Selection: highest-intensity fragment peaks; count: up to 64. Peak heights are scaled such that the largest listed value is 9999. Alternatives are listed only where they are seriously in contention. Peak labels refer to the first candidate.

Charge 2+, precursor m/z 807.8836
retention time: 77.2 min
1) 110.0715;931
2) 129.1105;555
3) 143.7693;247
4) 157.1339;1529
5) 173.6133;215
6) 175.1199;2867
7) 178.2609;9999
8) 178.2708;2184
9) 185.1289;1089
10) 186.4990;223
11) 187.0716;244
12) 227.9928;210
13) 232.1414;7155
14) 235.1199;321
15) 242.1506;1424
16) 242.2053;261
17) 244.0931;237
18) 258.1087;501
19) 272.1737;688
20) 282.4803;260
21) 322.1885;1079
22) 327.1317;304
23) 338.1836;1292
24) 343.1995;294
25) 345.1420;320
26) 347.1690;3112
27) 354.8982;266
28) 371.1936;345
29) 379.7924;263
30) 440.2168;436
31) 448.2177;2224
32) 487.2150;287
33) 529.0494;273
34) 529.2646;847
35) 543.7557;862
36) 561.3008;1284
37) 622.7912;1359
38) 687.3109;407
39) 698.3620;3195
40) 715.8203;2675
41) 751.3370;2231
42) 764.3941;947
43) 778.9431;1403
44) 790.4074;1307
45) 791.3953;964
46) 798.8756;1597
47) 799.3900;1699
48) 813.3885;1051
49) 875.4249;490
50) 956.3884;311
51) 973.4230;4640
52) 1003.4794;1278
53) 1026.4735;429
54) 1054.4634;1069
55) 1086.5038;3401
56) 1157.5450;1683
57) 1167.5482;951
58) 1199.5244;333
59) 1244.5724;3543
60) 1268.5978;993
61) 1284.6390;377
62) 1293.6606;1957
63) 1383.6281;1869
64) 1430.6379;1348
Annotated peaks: {"y1 +R": 175.1199, "y2 +G": 232.1414, "y3 +N[+0.9840]": 347.1690, "y4 +T": 448.2177, "y5 +L": 561.3008, "y6 +H": 698.3620, "y7 +D": 813.3885, "y8 +C[+57.0215]": 973.4230, "y8^2": 487.2150, "y9 +L": 1086.5038, "y9^2": 543.7557, "y10 +A": 1157.5450, "y11 +S": 1244.5724, "y11^2": 622.7912, "y12^2 +E": 687.3109, "y13 +G": 1430.6379, "y13^2": 715.8203, "y14^2 +A": 751.3370, "b2 +LA": 185.1289, "b3 +G": 242.1506, "b4 +E": 371.1936, "b6 +SA": 529.2646, "b10": 1054.4634, "b11 +L": 1167.5482, "b12 +T": 1268.5978, "b13 +N[+0.9840]": 1383.6281, "y8-17": 956.3884, "b5-18": 440.2168, "a2": 157.1339, "a4": 343.1995, "a10": 1026.4735, "precursor-18^2": 798.8756, "internal GE": 187.0716, "internal AGE": 258.1087, "internal AGES": 345.1420, "imm H": 110.0715}
Interpretation: LAGESALC[+57.0215]DHLTN[+0.9840]GR
Assignment confidence: 99%
PTMs: carbamidomethylation on C8 and deamidation on N13; Formula: C65H107N21O25S; Calculated mass: 1613.7468 Da; Matched intensity: 66%; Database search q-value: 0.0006; From protein: Oxidoreductase protein (RHE_PF00195, Q2JZA0); Stretches of unproven order: none

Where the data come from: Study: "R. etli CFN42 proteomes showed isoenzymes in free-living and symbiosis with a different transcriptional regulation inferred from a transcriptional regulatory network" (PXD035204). Biological source: Rhizobium etli CFN 42. Recorded for this sample: strain: CFN42; material: bacteroids from root nodules; setting: symbiosis with Phaseolus vulgaris; time: 18 days post-inoculation. Digestion was done with trypsin. Instrument and fragmentation method: LTQ, HCD.